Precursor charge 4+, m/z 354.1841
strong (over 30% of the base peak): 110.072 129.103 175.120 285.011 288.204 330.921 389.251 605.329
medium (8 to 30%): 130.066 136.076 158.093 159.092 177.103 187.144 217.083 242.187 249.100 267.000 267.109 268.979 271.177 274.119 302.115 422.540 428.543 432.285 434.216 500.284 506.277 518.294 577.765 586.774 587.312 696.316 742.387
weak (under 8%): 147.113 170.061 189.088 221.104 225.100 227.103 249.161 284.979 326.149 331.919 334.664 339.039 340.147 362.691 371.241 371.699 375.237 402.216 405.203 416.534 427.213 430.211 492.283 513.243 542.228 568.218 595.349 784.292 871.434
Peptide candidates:
1) LKDWEHSQ[Deamidated]TLR (99%)
Formula: C62H96N18O20
Calculated monoisotopic mass: 1412.7048 Da
Mass error: +1.7 ppm
Share of listed intensity explained: 55%
Organism: Homo sapiens
Stretches of unproven order: D3-W4
What each peak is:
ion	m/z
Imm-H	110.072
y1-17	158.093
Imm-W	159.092
y1	175.120
internal SQ[Deamidated]-28	189.088
internal SQ[Deamidated]	217.083
internal HS	225.100
b2	242.187
internal EH-18	249.100
internal EH	267.109
y2-17	271.177
internal DW-28	274.119
y2	288.204
internal DW	302.115
y6-18^2+	362.691
y3-18	371.241
y6^2+	371.699
y3	389.251
b6^2+	405.203
y7-18^2+	427.213
internal KDW	430.211
y10^3+	434.216
y4-18	500.284
b8^2+	513.243
y4	518.294
internal DWEH	568.218
y9-18^2+	577.765
y9^2+	586.774
y5-18	587.312
y5	605.329
y6	742.387
y7	871.434

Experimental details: The origin of the sample is Homo sapiens. Protease: trypsin. Fragmented using HCD.